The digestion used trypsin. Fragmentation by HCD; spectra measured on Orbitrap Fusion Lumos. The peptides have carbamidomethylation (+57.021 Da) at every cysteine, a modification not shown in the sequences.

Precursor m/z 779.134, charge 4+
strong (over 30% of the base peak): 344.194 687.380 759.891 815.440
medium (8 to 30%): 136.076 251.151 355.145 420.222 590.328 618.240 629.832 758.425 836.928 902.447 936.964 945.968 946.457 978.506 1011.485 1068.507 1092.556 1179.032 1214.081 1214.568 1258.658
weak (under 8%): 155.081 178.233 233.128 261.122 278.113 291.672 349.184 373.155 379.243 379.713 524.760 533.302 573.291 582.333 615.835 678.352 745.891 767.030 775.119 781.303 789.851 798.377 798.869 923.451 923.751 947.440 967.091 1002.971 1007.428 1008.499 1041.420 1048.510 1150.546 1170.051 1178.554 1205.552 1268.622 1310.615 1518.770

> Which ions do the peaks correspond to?
349.184 is y_3+ +SSR; 420.222 is y_4+ +A; 533.302 is y_5+ +L; 590.328 is y_6+ +G; 687.380 is y_7+ +P; 344.194 is y_7++; 758.425 is y_8+ +A; 379.713 is y_8++; 815.440 is y_9+ +G; 978.506 is y_10+ +Y; 1092.556 is y_11+ +N; 1310.615 is y_13+ +SM; 798.377 is y_16++ +PGM; 251.151 is b_2+ +IH; 379.243 is b_3+ +K; 1048.510 is b_8+; 524.760 is b_8++; 573.291 is b_9++ +P; 1258.658 is b_10+ +L; 629.832 is b_10++; 678.352 is b_11++ +P; 1518.770 is b_12+ +Y; 759.891 is b_12++; 836.928 is b_14++ +PG; 902.447 is b_15++ +M; 945.968 is b_16++ +S; 1011.485 is b_17++ +M; 1068.507 is b_18++ +N; 767.030 is b_19+++ +Y; 1178.554 is b_20++ +G; 1214.081 is b_21++ +A; 789.851 is y_16-NH3++; 936.964 is b_16-H2O++; 1002.971 is b_17-NH3++; 1170.051 is b_20-NH3++; 155.081 is internal-PG; 278.113 is internal-NY; 373.155 is internal-PGMS; 618.240 is internal-PGMSMN; 136.076 is Imm-Y

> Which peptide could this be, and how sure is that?
IHKPHFCQPLPYPGMSMNYGAPGLASSR
P(correct): 0.99

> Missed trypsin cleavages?
No.

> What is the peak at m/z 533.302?
Identity of m/z 533.302: y_5+ - the last 5 residues (LASSR), charge 1+.

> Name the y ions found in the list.
y3, y4, y5, y6, y7, y8, y9, y10, y11, y13 and y16.

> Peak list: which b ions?
b2, b3, b8, b9, b10, b11, b12, b14, b15, b16, b17, b18, b19, b20 and b21.